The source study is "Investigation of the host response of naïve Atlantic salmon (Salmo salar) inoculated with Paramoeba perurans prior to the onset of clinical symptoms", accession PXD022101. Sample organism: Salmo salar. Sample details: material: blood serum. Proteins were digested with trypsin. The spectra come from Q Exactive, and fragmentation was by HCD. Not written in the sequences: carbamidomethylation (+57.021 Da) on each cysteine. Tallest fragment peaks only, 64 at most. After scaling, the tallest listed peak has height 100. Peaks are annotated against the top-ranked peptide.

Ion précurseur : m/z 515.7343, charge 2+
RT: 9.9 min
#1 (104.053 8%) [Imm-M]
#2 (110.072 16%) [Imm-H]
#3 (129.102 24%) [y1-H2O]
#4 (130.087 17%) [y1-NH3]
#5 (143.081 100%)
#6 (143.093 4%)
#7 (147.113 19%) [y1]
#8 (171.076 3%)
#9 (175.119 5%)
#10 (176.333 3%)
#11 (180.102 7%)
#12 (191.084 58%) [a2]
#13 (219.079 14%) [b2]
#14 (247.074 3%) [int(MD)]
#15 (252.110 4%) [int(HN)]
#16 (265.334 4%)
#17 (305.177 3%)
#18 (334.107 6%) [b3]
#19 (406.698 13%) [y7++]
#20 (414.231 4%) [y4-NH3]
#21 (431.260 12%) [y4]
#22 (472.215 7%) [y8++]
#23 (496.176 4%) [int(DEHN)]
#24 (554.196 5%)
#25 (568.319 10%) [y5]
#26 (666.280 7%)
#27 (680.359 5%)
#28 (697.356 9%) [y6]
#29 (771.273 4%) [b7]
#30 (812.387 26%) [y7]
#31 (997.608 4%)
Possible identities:
#1 SMDEHNGLK	99%
PTMs: none | Elemental formula: C41H67N13O16S | Share of listed intensity explained: 64% | Backbone bonds with an ion: 7 of 8 | Taxon: Salmo salar | Neutral mass: 1029.454 Da | Stretches of unproven order: N6-G7